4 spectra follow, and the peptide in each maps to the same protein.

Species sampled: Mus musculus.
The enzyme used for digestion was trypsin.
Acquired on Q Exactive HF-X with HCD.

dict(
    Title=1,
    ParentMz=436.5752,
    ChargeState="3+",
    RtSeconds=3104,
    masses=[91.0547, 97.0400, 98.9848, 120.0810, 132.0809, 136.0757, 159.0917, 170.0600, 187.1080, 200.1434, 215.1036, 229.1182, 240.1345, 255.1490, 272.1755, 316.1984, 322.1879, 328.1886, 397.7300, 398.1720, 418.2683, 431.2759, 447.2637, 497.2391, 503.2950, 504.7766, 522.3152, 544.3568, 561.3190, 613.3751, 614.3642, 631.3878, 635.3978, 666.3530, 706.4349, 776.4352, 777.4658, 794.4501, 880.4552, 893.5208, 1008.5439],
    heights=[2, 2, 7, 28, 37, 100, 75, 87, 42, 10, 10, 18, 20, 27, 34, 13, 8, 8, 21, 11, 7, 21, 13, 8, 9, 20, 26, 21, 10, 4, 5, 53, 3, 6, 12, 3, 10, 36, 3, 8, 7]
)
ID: WIDVYSLQRK
Est. probability: 0.99
Competing matches: none close
Labelled peaks:
  431.2759 y3 +QRK
  544.3568 y4 +L
  631.3878 y5 +S
  316.1984 y5^2
  794.4501 y6 +Y
  397.7300 y6^2
  893.5208 y7 +V
  447.2637 y7^2
  1008.5439 y8 +D
  504.7766 y8^2
  561.3190 y9^2 +I
  613.3751 y5-H2O
  614.3642 y5-NH3
  776.4352 y6-H2O
  272.1755 a2
  187.1080 DV-CO internal
  215.1036 DV internal
  229.1182 ID internal
  328.1886 IDV internal
  136.0757 Imm-Y
  159.0917 Imm-W

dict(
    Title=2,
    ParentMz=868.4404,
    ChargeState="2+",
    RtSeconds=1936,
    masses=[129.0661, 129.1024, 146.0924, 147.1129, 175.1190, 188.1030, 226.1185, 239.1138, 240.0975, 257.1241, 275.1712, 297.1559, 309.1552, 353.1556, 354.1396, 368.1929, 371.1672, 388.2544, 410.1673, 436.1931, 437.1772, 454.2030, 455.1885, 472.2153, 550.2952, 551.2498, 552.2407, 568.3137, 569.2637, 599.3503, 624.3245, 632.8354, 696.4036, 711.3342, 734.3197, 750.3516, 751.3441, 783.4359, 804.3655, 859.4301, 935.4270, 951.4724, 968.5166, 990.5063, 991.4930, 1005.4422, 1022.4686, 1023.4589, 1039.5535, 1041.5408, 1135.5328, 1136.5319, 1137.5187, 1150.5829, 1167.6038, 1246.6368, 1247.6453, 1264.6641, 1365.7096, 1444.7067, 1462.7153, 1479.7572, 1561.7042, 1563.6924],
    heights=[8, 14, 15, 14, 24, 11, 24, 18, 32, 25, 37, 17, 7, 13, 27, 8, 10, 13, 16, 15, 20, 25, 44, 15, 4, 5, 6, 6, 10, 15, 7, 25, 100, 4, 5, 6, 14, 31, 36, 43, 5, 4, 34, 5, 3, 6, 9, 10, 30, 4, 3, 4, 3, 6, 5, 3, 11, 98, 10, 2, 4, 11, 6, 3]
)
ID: QQNTPQAANSPPNIGAK
Est. probability: 0.99
Competing matches: none close
Labelled peaks:
  147.1129 y1 +K
  275.1712 y3 +GA
  388.2544 y4 +I
  599.3503 y6 +PN
  696.4036 y7 +P
  783.4359 y8 +S
  968.5166 y10 +AN
  1039.5535 y11 +A
  1167.6038 y12 +Q
  1264.6641 y13 +P
  632.8354 y13^2
  1365.7096 y14 +T
  1479.7572 y15 +N
  257.1241 b2 +QQ
  371.1672 b3 +N
  472.2153 b4 +T
  569.2637 b5 +P
  1137.5187 b11
  129.1024 y1-H2O
  1150.5829 y12-NH3
  1247.6453 y13-NH3
  624.3245 y13-NH3^2
  1462.7153 y15-NH3
  239.1138 b2-H2O
  240.0975 b2-NH3
  353.1556 b3-H2O
  354.1396 b3-NH3
  454.2030 b4-H2O
  455.1885 b4-NH3
  552.2407 b5-NH3
  750.3516 b7-H2O
  935.4270 b9-H2O
  1022.4686 b10-H2O
  859.4301 p-H2O^2
  129.0661 GA internal
  226.1185 PQ internal
  297.1559 PQA internal
  309.1552 PPN internal
  368.1929 PQAA internal
  550.2952 PPNIGA internal

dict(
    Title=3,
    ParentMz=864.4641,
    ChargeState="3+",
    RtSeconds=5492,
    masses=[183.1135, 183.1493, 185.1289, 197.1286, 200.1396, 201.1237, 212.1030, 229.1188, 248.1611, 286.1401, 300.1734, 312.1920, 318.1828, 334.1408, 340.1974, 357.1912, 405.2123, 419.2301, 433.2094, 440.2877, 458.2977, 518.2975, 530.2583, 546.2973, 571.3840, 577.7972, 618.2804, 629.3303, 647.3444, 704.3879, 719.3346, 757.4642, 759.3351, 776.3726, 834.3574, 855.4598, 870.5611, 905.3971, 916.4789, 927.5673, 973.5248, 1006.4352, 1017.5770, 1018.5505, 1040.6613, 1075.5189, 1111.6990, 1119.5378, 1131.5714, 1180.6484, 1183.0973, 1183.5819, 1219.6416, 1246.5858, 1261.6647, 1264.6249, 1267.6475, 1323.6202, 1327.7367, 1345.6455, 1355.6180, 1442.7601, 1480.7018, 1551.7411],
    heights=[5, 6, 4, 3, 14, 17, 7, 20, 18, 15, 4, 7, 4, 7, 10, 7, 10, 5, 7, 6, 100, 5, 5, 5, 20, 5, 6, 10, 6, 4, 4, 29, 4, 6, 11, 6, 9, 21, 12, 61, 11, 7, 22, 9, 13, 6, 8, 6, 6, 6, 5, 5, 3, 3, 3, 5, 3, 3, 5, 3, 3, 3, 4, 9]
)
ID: VEGFLTPNKYDSEAIGLWLPLTK
Est. probability: 0.99
Competing matches: none close
Labelled peaks:
  248.1611 y2 +TK
  458.2977 y4 +PL
  571.3840 y5 +L
  757.4642 y6 +W
  927.5673 y8 +GL
  1040.6613 y9 +I
  1111.6990 y10 +A
  229.1188 b2 +VE
  286.1401 b3 +G
  433.2094 b4 +F
  546.2973 b5 +L
  647.3444 b6 +T
  1264.6249 b11
  1480.7018 b13 +SE
  1551.7411 b14 +A
  776.3726 b14^2
  440.2877 y4-H2O
  629.3303 b6-H2O
  1131.5714 b10-H2O
  201.1237 a2
  405.2123 a4
  518.2975 a5
  185.1289 AI internal
  212.1030 PN internal
  300.1734 LW internal
  312.1920 LTP internal
  318.1828 GFL internal
  334.1408 EGF internal
  340.1974 PNK internal
  357.1912 GLW internal
  419.2301 GFLT internal

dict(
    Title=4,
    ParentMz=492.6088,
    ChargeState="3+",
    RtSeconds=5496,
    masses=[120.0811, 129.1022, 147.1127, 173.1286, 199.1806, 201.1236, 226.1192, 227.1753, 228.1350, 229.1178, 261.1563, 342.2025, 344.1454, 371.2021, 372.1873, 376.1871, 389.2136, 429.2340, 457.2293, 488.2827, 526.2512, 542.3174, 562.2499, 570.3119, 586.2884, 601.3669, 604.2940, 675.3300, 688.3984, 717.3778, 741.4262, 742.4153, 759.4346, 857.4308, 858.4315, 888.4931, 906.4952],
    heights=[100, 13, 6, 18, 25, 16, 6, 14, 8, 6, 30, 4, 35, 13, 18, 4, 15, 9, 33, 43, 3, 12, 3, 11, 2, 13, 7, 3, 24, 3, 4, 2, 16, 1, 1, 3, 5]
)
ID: ILDDIFASLVQNK
Est. probability: 0.99
Competing matches: none close
Labelled peaks:
  147.1127 y1 +K
  261.1563 y2 +N
  389.2136 y3 +Q
  488.2827 y4 +V
  601.3669 y5 +L
  688.3984 y6 +S
  759.4346 y7 +A
  906.4952 y8 +F
  227.1753 b2 +IL
  342.2025 b3 +D
  457.2293 b4 +D
  570.3119 b5 +I
  717.3778 b6 +F
  129.1022 y1-H2O
  371.2021 y3-H2O
  372.1873 y3-NH3
  741.4262 y7-H2O
  742.4153 y7-NH3
  888.4931 y8-H2O
  199.1806 a2
  429.2340 a4
  542.3174 a5
  173.1286 SL-CO internal
  201.1236 SL internal
  228.1350 VQ internal
  229.1178 LD internal
  344.1454 LDD internal
  376.1871 DIF internal
  120.0811 Imm-F

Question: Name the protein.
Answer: Lysine-specific demethylase 3A (Kdm3a, Q6PCM1).

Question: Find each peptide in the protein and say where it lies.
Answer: WIDVYSLQRK (77-86), QQNTPQAANSPPNIGAK (316-332), VEGFLTPNKYDSEAIGLWLPLTK (586-608), ILDDIFASLVQNK (906-918).

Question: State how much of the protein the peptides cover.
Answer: Of 1323 residues, they cover 63 (5%).